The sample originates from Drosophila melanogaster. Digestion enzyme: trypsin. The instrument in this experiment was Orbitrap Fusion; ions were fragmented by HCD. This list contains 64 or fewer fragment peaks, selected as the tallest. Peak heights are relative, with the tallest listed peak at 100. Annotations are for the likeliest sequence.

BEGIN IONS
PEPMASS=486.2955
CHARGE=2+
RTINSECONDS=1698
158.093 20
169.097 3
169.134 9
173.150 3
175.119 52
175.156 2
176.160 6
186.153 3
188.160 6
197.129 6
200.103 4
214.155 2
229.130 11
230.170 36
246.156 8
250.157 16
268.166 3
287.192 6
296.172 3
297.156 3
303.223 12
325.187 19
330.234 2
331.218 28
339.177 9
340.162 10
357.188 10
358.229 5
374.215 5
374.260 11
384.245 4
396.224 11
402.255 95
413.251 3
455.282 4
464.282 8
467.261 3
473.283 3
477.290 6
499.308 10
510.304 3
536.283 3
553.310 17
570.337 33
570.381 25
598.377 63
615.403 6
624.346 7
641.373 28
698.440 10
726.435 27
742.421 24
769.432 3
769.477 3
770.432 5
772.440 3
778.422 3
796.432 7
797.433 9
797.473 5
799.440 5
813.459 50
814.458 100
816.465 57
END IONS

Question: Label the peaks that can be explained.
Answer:
ion	m/z
y1 +R	175.119
y2 +A	246.156
y3 +Q	374.215
y4 +V	473.283
y5 +P	570.337
y6 +A	641.373
b1 +(tmt)-T	331.218
b2 +A	402.255
b3 +P	499.308
b4 +V	598.377
b5 +Q	726.435
b6 +A	797.473
y1-NH3	158.093
y2-NH3	229.130
y3-NH3	357.188
y5-NH3	553.310
y6-NH3	624.346
b2-H2O	384.245
a1	303.223
a2	374.260
a4	570.381
a5	698.440
a6	769.477
precursor-H2O++	477.290
internal AP	169.097
internal PV-CO	169.134
internal PV	197.129
internal QA	200.103
internal APV	268.166
internal PVQ	325.187
internal APVQ	396.224
intact tag	230.170

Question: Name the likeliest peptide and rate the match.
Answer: (tmt)-TAPVQAR (very high)